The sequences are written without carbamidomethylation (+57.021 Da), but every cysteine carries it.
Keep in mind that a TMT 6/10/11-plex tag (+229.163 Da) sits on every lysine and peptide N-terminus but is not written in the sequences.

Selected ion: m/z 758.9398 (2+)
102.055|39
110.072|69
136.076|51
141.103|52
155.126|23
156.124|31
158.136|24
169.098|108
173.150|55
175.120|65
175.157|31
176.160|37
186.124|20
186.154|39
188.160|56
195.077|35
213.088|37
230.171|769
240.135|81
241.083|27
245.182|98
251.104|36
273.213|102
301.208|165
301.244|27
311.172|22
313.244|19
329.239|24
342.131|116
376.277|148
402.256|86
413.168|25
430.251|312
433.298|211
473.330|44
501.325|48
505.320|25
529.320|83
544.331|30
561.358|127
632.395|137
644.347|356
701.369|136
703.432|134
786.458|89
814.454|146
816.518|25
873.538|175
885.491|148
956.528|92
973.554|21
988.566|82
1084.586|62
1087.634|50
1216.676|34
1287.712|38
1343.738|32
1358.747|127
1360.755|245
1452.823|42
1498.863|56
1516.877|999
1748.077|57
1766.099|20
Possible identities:
1. AEVN[Deamidated]GLAAQGK (prob. 99%)
Mods: deamidation on N4
Mass error: -0.8 ppm
Explained intensity: 71%
Backbone bonds with an ion: 10 of 10
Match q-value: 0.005
Measured neutral mass: 1515.865 Da
Residues whose order the peaks leave open: none
Ions assigned:
102.055|39 (immonium E)
110.072|69 (?)
136.076|51 (?)
141.103|52 (?)
155.126|23 (?)
156.124|31 (?)
158.136|24 (?)
169.098|108 (?)
173.150|55 (?)
175.120|65 (?)
175.157|31 (?)
176.160|37 (?)
186.124|20 (?)
186.154|39 (?)
188.160|56 (?)
195.077|35 (?)
213.088|37 (?)
230.171|769 (whole tag)
240.135|81 (?)
241.083|27 (?)
245.182|98 (?)
251.104|36 (?)
273.213|102 (a1)
301.208|165 (b1)
301.244|27 (?)
311.172|22 (?)
313.244|19 (?)
329.239|24 (?)
342.131|116 (?)
376.277|148 (y1)
402.256|86 (a2)
413.168|25 (?)
430.251|312 (b2)
433.298|211 (y2)
473.330|44 (?)
501.325|48 (a3)
505.320|25 (?)
529.320|83 (b3)
544.331|30 (y3-NH3)
561.358|127 (y3)
632.395|137 (y4)
644.347|356 (b4)
701.369|136 (b5)
703.432|134 (y5)
786.458|89 (a6)
814.454|146 (b6)
816.518|25 (y6)
873.538|175 (y7)
885.491|148 (b7)
956.528|92 (b8)
973.554|21 (?)
988.566|82 (y8)
1084.586|62 (b9)
1087.634|50 (y9)
1216.676|34 (y10)
1287.712|38 (?)
1343.738|32 (?)
1358.747|127 (?)
1360.755|245 (?)
1452.823|42 (?)
1498.863|56 (?)
1516.877|999 (precursor)
1748.077|57 (?)
1766.099|20 (?)

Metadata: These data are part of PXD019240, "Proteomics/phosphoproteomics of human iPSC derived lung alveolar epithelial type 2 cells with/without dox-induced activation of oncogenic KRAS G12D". This one is from Homo sapiens. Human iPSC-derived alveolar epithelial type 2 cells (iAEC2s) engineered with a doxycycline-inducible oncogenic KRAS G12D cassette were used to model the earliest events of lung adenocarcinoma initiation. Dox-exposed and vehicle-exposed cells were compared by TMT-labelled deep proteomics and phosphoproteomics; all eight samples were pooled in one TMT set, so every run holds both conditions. Recorded for this sample: strain: iPSC line with NKX2-1 GFP and SFTPC tdTomato reporters; material: iPSC-derived alveolar epithelial type 2 cells; genotype: doxycycline-inducible KRAS G12D in AAVS1; extract: whole proteome; tmt mix: doxycycline vs vehicle. Proteolytic enzyme: trypsin. Instrument of acquisition: Q Exactive HF-X. Charge deconvolution was applied to those fragments whose charge was readable.